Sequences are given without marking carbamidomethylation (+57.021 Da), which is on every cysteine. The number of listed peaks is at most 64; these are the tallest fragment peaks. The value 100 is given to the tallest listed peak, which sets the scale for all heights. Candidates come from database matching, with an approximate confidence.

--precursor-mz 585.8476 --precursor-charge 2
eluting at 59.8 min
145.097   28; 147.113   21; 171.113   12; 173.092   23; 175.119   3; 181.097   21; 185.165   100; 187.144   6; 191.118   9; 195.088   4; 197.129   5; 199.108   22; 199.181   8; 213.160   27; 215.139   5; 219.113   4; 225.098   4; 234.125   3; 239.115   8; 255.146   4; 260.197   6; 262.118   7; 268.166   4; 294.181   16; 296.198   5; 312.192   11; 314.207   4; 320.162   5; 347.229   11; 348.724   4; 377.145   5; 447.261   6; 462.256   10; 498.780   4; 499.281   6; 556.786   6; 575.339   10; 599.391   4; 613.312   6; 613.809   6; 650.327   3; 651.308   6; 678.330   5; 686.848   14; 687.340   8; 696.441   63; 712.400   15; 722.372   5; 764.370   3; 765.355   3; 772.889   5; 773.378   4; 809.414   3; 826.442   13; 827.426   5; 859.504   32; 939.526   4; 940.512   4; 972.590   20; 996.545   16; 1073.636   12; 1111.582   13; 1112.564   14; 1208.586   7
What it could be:
- PTIYPLTLPR | 0.99
Modified residues: none
Chemical formula: C56H91N13O14
Error: -0.2 ppm
Matched intensity: 31%
Backbone bonds with an ion: 6 of 9
Neutral mass: 1169.681 Da
Peptide ends: one end was not made by the enzyme
Assigned peaks: 175.12 -> y(1) +R, 599.39 -> y(5), 696.44 -> y(6) +P, 348.72 -> y(6)++, 859.50 -> y(7) +Y, 972.59 -> y(8) +I, 1073.64 -> y(9) +T, 199.11 -> b(2) +PT, 312.19 -> b(3) +I, 255.15 -> y(2)-NH3, 181.10 -> b(2)-H2O, 294.18 -> b(3)-H2O, 171.11 -> a(2)

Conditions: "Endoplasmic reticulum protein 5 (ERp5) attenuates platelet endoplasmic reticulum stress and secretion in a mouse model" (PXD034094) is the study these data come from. The sample material stems from Mus musculus. Recorded for this sample: genotype: wild type; material: platelet releasate; treatment: thrombin 0.5 U/ml; time: 5 min; sex: male. Digestion was done with trypsin. MS2 spectra: HCD, acquired on Q Exactive HF.